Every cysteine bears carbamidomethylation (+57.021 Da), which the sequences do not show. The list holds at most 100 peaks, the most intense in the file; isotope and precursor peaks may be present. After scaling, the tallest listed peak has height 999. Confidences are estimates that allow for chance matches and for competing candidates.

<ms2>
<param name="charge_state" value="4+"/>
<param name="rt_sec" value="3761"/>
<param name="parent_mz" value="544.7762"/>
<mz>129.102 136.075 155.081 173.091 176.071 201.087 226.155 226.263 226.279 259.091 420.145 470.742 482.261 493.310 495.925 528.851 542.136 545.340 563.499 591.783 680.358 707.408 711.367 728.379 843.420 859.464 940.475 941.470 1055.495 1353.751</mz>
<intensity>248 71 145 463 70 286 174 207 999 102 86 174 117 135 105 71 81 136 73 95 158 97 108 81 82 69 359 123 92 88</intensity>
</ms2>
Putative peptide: AEEEAPKPGLVDPYEEFKK
Probability: 0.90
Next best: none in contention
Theoretical neutral mass: 2175.0736 Da | Error: +1.0 ppm | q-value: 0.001 | Protein: PSP proline-rich domain-containing protein (CHLRE_12g514450v5, A0A2K3D3M7) | Residues: 124-142 | Observed mass: 2175.076 Da | Order not shown by the fragments: A1-E2, A5-K7, P8-V11, E15-K19
Marked peaks: 129.102 (y_1-H2O+); 136.075 (imm(Y)); 173.091 (a_2+); 201.087 (b_2+); 470.742 (y_7++); 482.261 (internal-PGLVD); 493.310 (internal-PKPGL); 680.358 (y_5+); 711.367 (y_12++); 843.420 (y_6+); 859.464 (y_15++); 940.475 (y_7+); 941.470 (y_7+ isotope); 1055.495 (y_8+)

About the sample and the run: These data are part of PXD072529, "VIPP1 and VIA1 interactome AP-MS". Organisms in this study: Synechocystis sp. PCC 6803 and Chlamydomonas reinhardtii. Sample conditions: extract: co-immunoprecipitation eluate, in-gel trypsin digest. Cleavage enzyme: trypsin. Ions fragmented via HCD.